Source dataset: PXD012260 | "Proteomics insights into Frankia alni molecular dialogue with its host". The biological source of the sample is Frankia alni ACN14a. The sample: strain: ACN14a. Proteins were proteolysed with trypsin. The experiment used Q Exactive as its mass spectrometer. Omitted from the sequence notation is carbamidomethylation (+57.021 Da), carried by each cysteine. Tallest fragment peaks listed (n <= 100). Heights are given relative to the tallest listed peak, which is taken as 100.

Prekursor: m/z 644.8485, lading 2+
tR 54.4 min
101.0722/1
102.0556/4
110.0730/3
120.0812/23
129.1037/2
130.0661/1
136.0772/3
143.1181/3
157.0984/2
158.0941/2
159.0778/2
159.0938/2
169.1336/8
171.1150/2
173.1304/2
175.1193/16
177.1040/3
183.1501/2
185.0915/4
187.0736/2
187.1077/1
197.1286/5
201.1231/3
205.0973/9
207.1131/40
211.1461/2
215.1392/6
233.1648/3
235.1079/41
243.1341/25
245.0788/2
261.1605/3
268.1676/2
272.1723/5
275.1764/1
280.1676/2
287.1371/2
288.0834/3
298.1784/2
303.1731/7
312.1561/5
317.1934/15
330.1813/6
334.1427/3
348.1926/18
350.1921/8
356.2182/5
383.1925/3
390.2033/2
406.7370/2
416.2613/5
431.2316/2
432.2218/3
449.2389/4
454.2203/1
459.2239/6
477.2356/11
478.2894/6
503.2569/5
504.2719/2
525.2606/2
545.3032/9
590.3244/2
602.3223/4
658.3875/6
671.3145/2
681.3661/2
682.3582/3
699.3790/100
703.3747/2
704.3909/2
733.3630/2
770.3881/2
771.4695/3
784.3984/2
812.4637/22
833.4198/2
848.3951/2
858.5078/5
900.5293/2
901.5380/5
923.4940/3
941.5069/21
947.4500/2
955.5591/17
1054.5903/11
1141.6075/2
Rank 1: SFLELPVADAAR
Chance of being right: 0.99
Elemental formula: C58H93N15O18; Observed mass: 1287.682 Da; Order taken from the database: S1-F2
Annotation: [(175.1193, "y1"), (317.1934, "y3"), (432.2218, "y4"), (503.2569, "y5"), (602.3223, "y6"), (699.3790, "y7"), (350.1921, "y7++"), (812.4637, "y8"), (406.7370, "y8++"), (941.5069, "y9"), (1054.5903, "y10"), (235.1079, "b2"), (348.1926, "b3"), (477.2356, "b4"), (590.3244, "b5"), (158.0941, "y1-NH3"), (681.3661, "y7-H2O"), (682.3582, "y7-NH3"), (923.4940, "y9-H2O"), (330.1813, "b3-H2O"), (459.2239, "b4-H2O"), (207.1131, "a2"), (449.2389, "a4"), (143.1181, "internal VA-CO"), (159.0778, "internal AD-CO"), (169.1336, "internal PV-CO"), (171.1150, "internal VA"), (183.1501, "internal LP-CO"), (187.0736, "internal AD"), (197.1286, "internal PV"), (211.1461, "internal LP"), (215.1392, "internal LE-CO"), (233.1648, "internal FL-CO"), (243.1341, "internal LE"), (261.1605, "internal FL"), (268.1676, "internal PVA"), (356.2182, "internal LEL"), (383.1925, "internal PVAD"), (390.2033, "internal FLE"), (102.0556, "imm E"), (120.0812, "imm F")]
Probably co-isolated: FGEPSLLEIAGR (2+, m/z 644.85): b2 205.0973, b3 334.1427, y4 416.2613, y5 545.3032, y6 658.3875, y7 771.4695, y8 858.5078, y9 955.5591